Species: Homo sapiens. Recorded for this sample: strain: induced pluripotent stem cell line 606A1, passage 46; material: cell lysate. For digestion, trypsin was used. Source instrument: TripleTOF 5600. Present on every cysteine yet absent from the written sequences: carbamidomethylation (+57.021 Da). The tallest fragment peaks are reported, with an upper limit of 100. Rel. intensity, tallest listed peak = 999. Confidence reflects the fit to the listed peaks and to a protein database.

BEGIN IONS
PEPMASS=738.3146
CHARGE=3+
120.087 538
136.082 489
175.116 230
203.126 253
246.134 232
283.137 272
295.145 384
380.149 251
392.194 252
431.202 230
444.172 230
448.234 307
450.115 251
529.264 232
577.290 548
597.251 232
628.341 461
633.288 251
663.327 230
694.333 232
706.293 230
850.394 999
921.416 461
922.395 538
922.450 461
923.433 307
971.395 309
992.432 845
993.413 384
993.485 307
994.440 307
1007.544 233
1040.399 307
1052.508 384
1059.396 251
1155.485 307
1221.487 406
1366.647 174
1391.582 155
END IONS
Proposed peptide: FFACAPNYSYAALCECLR (90%)
Molecular formula: C98H141N25O28S3; Theoretical neutral mass: 2211.9540 Da; Precursor error: -14.5 ppm; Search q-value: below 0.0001; Protein match: NudC domain-containing protein 1 (NUDCD1, Q96RS6); Neutral mass: 2211.922 Da; Residues the ladder does not order: A3-A5, P6-Y8, S9-Y10, L13-E15, C16-L17
Fragment ions: 175.116 y1 | 448.234 y3 | 850.394 y6 | 921.416 y7 | 295.145 b2 | 597.251 b5 | 971.395 b8 | 1221.487 b10 | 431.202 y3-NH3 | 283.137 internal APN